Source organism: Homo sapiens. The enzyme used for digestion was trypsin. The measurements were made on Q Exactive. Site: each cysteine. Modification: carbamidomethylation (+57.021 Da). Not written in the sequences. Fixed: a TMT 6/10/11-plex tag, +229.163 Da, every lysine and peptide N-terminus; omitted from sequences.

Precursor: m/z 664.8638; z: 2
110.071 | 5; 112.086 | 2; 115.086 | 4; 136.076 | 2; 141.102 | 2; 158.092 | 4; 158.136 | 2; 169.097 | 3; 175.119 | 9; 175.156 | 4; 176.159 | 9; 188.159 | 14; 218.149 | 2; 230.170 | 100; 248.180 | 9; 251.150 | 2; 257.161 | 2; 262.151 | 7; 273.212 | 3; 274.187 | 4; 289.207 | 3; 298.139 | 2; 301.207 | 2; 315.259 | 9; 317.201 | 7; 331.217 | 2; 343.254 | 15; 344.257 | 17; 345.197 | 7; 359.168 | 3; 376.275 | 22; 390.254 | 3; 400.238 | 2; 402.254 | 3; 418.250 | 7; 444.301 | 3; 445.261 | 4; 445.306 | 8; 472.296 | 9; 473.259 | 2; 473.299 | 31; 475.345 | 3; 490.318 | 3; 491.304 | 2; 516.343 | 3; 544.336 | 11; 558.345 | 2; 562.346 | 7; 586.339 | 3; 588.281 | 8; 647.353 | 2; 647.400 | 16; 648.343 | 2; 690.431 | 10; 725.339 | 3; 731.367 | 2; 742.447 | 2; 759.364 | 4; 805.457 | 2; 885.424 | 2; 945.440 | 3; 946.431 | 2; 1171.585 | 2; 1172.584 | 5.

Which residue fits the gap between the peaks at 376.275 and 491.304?
The gap is 115.029, which matches aspartate (D), residue mass 115.027.

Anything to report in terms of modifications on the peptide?
The answer is no.

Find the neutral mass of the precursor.
Using (m/z − 1.00728) × 2, the mass is 1327.713 Da.

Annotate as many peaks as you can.
| m/z | ion |
|---|---|
| 376.275 | y1+ +K |
| 491.304 | y2+ +D |
| 345.197 | b1+ +D |
| 473.259 | b2+ +Q |
| 588.281 | b3+ +D |
| 725.339 | b4+ +H |
| 317.201 | a1+ |
| 445.261 | a2+ |
| 110.071 | immonium H |
| 230.170 | tag ion |

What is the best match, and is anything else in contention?
DQDHLDK (98%)

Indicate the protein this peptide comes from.
p53 and DNA damage-regulated protein 1 (PDRG1, Q9NUG6), residues 80 to 86.